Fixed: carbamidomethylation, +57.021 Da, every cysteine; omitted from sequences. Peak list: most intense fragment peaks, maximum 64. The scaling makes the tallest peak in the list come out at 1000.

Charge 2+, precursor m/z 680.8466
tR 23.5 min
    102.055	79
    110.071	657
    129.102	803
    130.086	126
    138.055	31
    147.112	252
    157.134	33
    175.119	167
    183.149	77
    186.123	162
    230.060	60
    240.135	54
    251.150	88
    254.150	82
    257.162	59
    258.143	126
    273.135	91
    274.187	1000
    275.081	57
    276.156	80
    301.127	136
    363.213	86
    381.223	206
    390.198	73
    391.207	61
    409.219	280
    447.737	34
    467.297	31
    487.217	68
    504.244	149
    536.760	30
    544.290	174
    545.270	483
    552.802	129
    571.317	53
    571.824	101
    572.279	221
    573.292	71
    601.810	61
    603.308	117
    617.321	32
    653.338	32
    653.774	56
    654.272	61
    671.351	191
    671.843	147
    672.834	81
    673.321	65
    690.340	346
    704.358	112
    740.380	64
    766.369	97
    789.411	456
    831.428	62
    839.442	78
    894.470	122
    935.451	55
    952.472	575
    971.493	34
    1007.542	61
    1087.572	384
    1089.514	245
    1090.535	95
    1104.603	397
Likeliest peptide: GTIHYVSVNNEK
Chance of being right: 99%
Next best: none found
Modified residues: none | Elemental formula: C59H93N17O20 | Calculated mass: 1359.6783 Da | Error: +0.3 ppm | Backbone bonds with an ion: 10 of 11 | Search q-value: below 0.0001 | From protein: Uncharacterized protein (100123179, A0A7M7G9G1) | Protein's organism: Nasonia vitripennis | Measured neutral mass: 1359.679 Da | Order not shown by the fragments: G1-T2
Peak labels:
mz,ion
102.055,immonium E
110.071,immonium H
129.102,y1-H2O
130.086,y1-NH3
147.112,y1
251.150,int(IH)
254.150,b3-H2O
258.143,y2-H2O
273.135,int(HY-CO)
276.156,y2
301.127,int(HY)
381.223,a4
390.198,y3
391.207,b4-H2O
409.219,b4
487.217,y4-NH3
504.244,y4
536.760,y9-NH3²⁺
544.290,a5
545.270,y9²⁺
572.279,b5
601.810,y10²⁺
603.308,y5
653.338,b6-H2O
671.351,b6
671.843,precursor-H2O²⁺
673.321,y6-NH3
690.340,y6
789.411,y7
839.442,b8-H2O
935.451,y8-NH3
952.472,y8
971.493,b9

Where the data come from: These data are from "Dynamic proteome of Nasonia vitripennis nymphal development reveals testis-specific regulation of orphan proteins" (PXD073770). The sample analysed here came from Nasonia vitripennis. Proteins were cut into peptides with trypsin. Acquisition instrument: Q Exactive HF.